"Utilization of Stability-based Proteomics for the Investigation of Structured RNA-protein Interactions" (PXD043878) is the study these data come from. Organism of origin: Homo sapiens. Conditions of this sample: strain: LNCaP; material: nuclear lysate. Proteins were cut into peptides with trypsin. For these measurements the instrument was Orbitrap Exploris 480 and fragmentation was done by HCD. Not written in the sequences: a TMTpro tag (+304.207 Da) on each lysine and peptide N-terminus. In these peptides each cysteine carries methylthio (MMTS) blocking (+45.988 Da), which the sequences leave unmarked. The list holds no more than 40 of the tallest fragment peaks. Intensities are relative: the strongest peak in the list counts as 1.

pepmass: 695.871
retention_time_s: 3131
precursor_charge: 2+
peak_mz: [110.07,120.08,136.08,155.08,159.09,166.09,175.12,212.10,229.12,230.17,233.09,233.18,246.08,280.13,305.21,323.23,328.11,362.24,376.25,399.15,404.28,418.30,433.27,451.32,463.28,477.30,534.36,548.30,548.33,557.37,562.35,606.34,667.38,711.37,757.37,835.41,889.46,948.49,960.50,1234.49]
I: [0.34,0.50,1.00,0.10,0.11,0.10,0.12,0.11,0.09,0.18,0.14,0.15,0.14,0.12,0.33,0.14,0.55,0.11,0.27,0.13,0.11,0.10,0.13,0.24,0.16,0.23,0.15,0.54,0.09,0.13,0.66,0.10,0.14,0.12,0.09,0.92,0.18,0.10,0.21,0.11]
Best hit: GTVPDDAVEAL
Certainty: 0.98
Also possible: none found
Modified residues: only the fixed ones | Monoisotopic mass: 1389.7312 Da | Intensity explained: 19% | Neutral mass: 1389.727 Da | Specificity: one end was not made by the enzyme
Identified fragments: 562.35 [b3], 305.21 [whole tag], 960.50 [b7], 889.46 [b6], 463.28 [b2], 534.36 [a3], 362.24 [b1]